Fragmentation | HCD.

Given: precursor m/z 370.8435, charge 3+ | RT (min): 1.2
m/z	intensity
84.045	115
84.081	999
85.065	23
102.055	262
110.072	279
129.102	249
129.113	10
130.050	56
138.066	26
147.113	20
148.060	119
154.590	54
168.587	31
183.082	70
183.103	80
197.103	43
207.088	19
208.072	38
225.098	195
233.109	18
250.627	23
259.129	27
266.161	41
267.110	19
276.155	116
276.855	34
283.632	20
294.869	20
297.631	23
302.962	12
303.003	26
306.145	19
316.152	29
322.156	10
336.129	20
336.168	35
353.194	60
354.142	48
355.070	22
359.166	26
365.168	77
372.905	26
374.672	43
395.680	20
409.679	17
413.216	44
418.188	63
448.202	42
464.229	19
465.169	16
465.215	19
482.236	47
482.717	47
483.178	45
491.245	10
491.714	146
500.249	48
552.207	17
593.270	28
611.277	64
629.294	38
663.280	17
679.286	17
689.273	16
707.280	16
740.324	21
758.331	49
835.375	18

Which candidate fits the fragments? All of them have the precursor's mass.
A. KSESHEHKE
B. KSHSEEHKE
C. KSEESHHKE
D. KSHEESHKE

It's D: KSHEESHKE.

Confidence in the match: 99%
Ion assignments:
ion	m/z
y1	148.060
y2	276.155
y3	413.216
y4	500.249
y4²⁺	250.627
y5	629.294
y6	758.331
y7²⁺	448.202
y8²⁺	491.714
b3	353.194
b4	482.236
b5	611.277
b5²⁺	306.145
b7	835.375
b7²⁺	418.188
y1-H2O	130.050
y2-NH3	259.129
y6-H2O	740.324
y8-H2O²⁺	482.717
b3-NH3	336.168
b3-NH3²⁺	168.587
b4-H2O	464.229
b4-NH3	465.215
b4-NH3²⁺	233.109
b5-H2O	593.270
b5-NH3²⁺	297.631
b7-NH3²⁺	409.679
precursor-NH3³⁺	365.168
int. SHE-H2O	336.129
int. SHE	354.142
immonium E-H2O	84.045
immonium K-NH3	84.081
immonium E	102.055
immonium H	110.072